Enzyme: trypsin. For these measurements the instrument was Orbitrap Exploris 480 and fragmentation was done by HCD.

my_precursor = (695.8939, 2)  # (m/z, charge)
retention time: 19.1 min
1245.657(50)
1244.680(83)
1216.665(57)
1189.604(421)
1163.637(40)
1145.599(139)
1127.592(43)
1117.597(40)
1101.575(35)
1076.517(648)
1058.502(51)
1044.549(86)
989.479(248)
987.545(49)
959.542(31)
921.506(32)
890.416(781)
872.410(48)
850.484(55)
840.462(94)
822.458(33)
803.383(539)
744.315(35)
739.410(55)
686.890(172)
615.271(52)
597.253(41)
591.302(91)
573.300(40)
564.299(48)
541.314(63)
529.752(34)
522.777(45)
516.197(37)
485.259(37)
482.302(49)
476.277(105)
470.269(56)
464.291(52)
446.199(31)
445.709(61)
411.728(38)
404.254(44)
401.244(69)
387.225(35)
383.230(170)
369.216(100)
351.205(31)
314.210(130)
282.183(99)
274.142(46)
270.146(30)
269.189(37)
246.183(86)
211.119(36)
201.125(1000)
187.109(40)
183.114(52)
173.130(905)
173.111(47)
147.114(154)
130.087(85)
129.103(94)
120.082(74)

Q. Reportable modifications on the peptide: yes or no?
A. No.

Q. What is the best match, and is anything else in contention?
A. ARLEAPTTFGTVK
Match probability: 99%

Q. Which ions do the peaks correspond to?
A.
147.114	y1
246.183	y2
404.254	y4
850.484	y8
921.506	y9
1163.637	y11
470.269	b4
541.314	b5
739.410	b7
840.462	b8
987.545	b9
1044.549	b10
522.777	b10++
1145.599	b11
573.300	b11++
1244.680	b12
129.103	y1-H2O
130.087	y1-NH3
387.225	y4-NH3
211.119	b2-NH3
822.458	b8-H2O
411.728	b8-H2O++
485.259	b9-H2O++
1127.592	b11-H2O
564.299	b11-H2O++
959.542	a9
686.890	p-H2O++
270.146	APT internal
120.082	imm F
Apparently also in the isolation window: TVISVSPDDTVEK, charge 2, m/z 695.36; its peaks: b2 201.125, b3 314.210, b4 401.244, y4 476.277, y5 591.302, y7 803.383, y8 890.416, y9 989.479, y10 1076.517, y11 1189.604